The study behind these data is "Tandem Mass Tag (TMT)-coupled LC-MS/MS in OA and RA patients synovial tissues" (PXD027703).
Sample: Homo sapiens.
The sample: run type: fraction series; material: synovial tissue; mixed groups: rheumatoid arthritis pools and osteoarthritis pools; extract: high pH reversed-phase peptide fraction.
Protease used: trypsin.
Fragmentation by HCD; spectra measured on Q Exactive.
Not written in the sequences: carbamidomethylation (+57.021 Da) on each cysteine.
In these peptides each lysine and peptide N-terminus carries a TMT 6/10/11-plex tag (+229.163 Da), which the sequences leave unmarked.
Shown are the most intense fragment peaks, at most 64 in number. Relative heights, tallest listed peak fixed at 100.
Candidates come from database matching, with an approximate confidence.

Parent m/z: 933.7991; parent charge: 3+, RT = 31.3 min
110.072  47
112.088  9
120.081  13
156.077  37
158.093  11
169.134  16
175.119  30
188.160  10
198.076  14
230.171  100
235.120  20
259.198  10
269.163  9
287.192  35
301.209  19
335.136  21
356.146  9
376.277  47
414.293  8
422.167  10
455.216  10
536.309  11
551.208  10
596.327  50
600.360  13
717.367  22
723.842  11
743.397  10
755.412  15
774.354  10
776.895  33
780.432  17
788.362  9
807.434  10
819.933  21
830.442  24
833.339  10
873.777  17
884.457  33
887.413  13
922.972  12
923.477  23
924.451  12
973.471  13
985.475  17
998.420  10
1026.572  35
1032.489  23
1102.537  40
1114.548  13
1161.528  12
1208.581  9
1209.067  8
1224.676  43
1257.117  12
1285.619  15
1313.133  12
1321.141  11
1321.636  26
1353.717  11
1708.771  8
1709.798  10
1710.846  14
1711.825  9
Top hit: GPPDFSSDEEREPTPVLGSGAAAAGR (confidence 99%)
Calculated monoisotopic mass: 2798.3674 Da; Precursor error: +2.9 ppm; Explained intensity: 48%; Cleavages seen: 13 of 25; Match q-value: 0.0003; Measured neutral mass: 2798.375 Da; Residues whose order the peaks leave open: P3-D4, S6-D8, P13-T14, P15-V16, G18-G25
Interpreted peaks: cleaved tag 230.171, b4 596.327, y14 1224.676, y22++ 1102.537, y12 1026.572, b1 287.192, y18++ 884.457, y1 175.119, b8 1032.489, y9 717.367, y17++ 819.933, b16++ 985.475, y16++ 755.412, b14++ 887.413, imm F 120.081, b25++ 1313.133, b9 1161.528, b11++ 723.842, y1-NH3 158.093, y15 1353.717, a1 259.198, b5 743.397, y24++ 1208.581, imm R-NH3 112.088, b12++ 788.362